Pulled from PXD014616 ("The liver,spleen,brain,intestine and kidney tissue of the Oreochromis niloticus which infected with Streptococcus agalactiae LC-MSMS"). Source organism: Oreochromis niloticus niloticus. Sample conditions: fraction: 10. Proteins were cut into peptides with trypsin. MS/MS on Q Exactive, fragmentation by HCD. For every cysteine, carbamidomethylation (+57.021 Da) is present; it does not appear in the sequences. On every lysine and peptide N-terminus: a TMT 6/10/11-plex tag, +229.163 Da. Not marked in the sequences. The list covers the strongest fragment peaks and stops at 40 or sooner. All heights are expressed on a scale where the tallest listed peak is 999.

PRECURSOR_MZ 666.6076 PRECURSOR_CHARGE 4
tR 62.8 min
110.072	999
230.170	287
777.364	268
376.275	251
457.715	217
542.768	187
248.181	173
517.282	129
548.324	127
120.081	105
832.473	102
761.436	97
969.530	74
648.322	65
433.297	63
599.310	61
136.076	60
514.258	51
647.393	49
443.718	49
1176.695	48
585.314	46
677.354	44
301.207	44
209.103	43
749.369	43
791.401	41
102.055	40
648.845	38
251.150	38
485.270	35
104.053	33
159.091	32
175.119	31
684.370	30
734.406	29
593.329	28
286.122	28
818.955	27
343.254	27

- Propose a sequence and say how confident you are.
  - TADMEHLGIVGPMIHANVGDK (high)

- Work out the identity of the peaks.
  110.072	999 imm. H
230.170	287 tag ion
777.364	268 b5
376.275	251 y1
457.715	217 b6^2
542.768	187 b8^2
248.181	173 ?
517.282	129 b3
548.324	127 y3
120.081	105 ?
832.473	102 y6
761.436	97 y5
969.530	74 y7
648.322	65 b4
433.297	63 ?
599.310	61 b9^2
136.076	60 ?
514.258	51 b7^2
647.393	49 y4
443.718	49 ?
1176.695	48 ?
585.314	46 ?
677.354	44 b11^2
301.207	44 ?
209.103	43 internal-HA
749.369	43 a5
791.401	41 b13^2
102.055	40 imm. E
648.845	38 b10^2
251.150	38 internal-HL
485.270	35 y7^2
104.053	33 imm. M
159.091	32 ?
175.119	31 ?
684.370	30 y11^2
734.406	29 ?
593.329	28 ?
286.122	28 internal-GPM
818.955	27 y14^2
343.254	27 ?

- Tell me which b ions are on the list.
  b3, b4, b5, b6, b7, b8, b9, b10, b11 and b13.

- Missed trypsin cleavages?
  None were missed.

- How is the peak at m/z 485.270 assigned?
  Assignment for m/z 485.270: y7^2, i.e. the last 7 residues (HANVGDK), charge 2+.